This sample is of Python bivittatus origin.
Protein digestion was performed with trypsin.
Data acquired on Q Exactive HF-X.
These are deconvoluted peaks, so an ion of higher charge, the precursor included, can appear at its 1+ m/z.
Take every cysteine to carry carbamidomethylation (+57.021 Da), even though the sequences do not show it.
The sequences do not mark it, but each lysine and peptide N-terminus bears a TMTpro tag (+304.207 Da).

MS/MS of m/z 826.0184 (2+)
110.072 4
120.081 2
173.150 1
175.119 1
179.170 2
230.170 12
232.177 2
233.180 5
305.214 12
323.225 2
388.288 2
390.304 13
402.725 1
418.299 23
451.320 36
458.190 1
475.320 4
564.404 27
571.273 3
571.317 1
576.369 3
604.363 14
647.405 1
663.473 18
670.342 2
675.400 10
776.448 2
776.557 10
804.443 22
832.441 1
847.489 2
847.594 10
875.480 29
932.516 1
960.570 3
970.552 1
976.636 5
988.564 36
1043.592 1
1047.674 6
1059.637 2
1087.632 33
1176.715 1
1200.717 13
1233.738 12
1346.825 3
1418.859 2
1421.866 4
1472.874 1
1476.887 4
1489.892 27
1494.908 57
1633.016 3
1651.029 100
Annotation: 451.32 (y1+ +K); 564.40 (y2+ +I); 663.47 (y3+ +V); 776.56 (y4+ +L); 847.59 (y5+ +A); 976.64 (y6+ +E); 1047.67 (y7+ +A); 1176.72 (y8+ +E); 1233.74 (y9+ +G); 418.30 (b1+ +I); 475.32 (b2+ +G); 604.36 (b3+ +E); 675.40 (b4+ +A); 804.44 (b5+ +E); 875.48 (b6+ +A); 988.56 (b7+ +L); 1087.63 (b8+ +V); 1200.72 (b9+ +I); 970.55 (b7-H2O+); 390.30 (a1+); 576.37 (a3+); 647.41 (a4+); 776.45 (a5+); 847.49 (a6+); 960.57 (a7+); 1059.64 (a8+); 1651.03 (p+); 305.21 (intact tag)
Peptide matches:
1) IGEAEALVIK (99%)
Mods: only the fixed ones; Molecular formula: C63[13C]14H133N13[15N]4O21; Monoisotopic mass: 1650.0213 Da; Mass error: +0.6 ppm; Bond coverage: 9 of 9; Species: Python bivittatus; Neutral mass: 1650.022 Da